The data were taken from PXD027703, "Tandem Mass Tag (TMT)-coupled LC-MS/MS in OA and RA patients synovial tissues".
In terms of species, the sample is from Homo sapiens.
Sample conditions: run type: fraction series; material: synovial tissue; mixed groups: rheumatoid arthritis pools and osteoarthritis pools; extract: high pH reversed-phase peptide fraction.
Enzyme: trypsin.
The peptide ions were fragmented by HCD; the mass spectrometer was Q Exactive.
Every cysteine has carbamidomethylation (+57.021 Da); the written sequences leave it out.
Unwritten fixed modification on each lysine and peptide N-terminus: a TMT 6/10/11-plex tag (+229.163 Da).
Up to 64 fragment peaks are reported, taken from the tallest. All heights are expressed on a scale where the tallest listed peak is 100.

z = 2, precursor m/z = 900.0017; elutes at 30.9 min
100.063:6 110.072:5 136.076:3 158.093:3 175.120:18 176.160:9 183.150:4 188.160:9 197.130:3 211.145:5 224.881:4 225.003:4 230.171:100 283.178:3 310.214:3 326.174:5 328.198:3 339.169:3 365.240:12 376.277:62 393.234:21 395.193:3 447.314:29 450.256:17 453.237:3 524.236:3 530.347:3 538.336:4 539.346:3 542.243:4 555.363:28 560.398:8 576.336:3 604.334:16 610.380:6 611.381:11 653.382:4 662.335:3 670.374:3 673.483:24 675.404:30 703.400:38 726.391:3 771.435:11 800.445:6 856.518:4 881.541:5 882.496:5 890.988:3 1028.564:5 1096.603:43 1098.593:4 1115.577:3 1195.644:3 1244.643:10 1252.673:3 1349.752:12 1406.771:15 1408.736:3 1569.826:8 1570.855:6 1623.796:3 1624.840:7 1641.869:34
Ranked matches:
* YGPGVPVESEPIVAR [99%]
PTMs: only the fixed ones
Chemical formula: C79[13C]4H132N19[15N]O24
Share of listed intensity explained: 58%
Bonds covered: 9 of 14
Protein: Titin (TTN, Q8WZ42)
Protein positions: 30147-30161
Measured neutral mass: 1797.989 Da
Assigned peaks: imm. Y at 136.076; y1-NH3 at 158.093; y1 at 175.120; cleaved tag at 230.171; internal-PIV at 310.214; internal-PVE at 326.174; y3-NH3 at 328.198; a1 at 365.240; b1 at 393.234; b2 at 450.256; y5-NH3 at 538.336; internal-PVESE at 542.243; y5 at 555.363; a4 at 576.336; b4 at 604.334; a5 at 675.404; b5 at 703.400; y7 at 771.435; b6 at 800.445; prec-H2O 2+ at 890.988; b8 at 1028.564; y10 at 1096.603; b10 at 1244.643; y12 at 1252.673; y13 at 1349.752; y14 at 1406.771